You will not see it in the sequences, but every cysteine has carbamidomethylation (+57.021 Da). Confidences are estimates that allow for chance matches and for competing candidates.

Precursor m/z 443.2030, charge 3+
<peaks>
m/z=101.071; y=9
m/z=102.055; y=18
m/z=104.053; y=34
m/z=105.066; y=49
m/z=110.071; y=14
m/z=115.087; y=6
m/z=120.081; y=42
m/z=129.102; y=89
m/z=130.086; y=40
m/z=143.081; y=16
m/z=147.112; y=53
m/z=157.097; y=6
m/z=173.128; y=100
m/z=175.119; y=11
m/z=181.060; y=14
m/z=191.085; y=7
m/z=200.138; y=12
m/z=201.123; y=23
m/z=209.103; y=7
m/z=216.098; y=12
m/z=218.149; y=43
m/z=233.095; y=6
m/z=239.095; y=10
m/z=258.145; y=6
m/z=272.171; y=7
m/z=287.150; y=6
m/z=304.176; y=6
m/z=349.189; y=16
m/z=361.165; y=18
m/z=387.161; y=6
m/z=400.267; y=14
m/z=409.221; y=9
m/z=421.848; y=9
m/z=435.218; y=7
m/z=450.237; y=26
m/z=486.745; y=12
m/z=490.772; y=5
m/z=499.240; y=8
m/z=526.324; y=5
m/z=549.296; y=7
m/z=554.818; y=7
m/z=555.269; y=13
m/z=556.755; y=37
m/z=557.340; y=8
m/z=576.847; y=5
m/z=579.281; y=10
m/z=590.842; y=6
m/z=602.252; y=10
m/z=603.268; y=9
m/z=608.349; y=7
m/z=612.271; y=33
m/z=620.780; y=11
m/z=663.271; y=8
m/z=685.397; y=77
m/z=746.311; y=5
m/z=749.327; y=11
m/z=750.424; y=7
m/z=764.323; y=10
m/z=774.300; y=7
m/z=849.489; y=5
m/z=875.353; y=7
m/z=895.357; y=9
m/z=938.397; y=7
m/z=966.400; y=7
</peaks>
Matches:
1. SQDRDFETMAK - 99%
Modifications: none
Calculated monoisotopic mass: 1326.5874 Da
Mass error: -0.2 ppm
Matched intensity: 49%
Observed mass: 1326.587 Da
Order not fixed by the main ion series: R4-D5
Fragment matches: 147.11 is y1, 218.15 is y2, 349.19 is y3, 450.24 is y4, 579.28 is y5, 499.24 is y8(2+), 556.76 is y9(2+), 620.78 is y10(2+), 216.10 is b2, 602.25 is b5, 749.33 is b6, 129.10 is y1-18, 130.09 is y1-17, 200.14 is y2-18, 201.12 is y2-17, 612.27 is y10-17(2+), 387.16 is internal-DRD, 101.07 is imm Q, 102.06 is imm E, 104.05 is imm M, 120.08 is imm F

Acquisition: Species listed for the study: Homo sapiens and Mus musculus. Protein cleavage by trypsin. MS used: Q Exactive.